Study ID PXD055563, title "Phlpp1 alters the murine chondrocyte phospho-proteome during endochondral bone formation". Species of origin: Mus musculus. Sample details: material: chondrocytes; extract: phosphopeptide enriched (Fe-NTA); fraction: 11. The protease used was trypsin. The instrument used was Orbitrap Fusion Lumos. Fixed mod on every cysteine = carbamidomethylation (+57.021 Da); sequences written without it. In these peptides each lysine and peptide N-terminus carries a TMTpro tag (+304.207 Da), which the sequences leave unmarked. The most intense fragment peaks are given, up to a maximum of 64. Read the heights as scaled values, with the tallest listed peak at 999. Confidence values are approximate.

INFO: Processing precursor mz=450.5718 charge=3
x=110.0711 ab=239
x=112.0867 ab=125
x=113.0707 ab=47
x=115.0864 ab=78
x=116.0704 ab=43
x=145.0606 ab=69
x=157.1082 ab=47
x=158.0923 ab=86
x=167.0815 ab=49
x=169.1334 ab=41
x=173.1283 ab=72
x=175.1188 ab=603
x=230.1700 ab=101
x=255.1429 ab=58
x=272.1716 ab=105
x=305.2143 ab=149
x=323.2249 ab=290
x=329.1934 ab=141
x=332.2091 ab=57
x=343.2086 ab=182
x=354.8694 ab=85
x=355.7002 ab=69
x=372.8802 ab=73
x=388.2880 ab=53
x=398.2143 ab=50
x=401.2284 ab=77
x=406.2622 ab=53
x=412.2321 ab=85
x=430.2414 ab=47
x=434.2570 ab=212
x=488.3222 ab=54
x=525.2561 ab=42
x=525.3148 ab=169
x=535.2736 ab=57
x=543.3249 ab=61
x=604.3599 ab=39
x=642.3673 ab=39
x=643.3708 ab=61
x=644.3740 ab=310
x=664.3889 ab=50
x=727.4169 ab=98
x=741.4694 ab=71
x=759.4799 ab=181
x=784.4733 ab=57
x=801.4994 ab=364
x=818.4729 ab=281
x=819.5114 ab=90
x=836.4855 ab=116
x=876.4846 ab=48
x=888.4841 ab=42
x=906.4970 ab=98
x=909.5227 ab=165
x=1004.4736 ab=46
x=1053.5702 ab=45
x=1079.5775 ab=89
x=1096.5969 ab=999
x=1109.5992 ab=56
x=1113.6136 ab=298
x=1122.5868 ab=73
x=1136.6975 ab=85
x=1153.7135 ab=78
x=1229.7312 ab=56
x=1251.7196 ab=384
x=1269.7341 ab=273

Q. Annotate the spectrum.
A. immonium H = 110.0711; immonium R-NH3 = 112.0867; y(1)-H2O = 157.1082; y(1)-NH3 = 158.0923; y(1) = 175.1188; cleaved tag = 305.2143; y(3) = 343.2086; b(3)-NH3²⁺ = 355.7002; a(1) = 406.2622; y(4)-H3PO4 = 412.2321; b(1) = 434.2570; y(5)-H3PO4 = 525.3148; a(2) = 543.3249; b(3) = 727.4169; y(7)-H3PO4 = 818.4729; b(5)-H3PO4 = 909.5227

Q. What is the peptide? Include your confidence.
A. EHRLS[Phospho]PAR
Confidence in the match: secure, 98%

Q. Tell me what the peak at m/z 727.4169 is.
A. That's b(3) at m/z 727.4169, in other words the first 3 residues (EHR), charge 1+.

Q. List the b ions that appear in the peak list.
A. b1 and b3.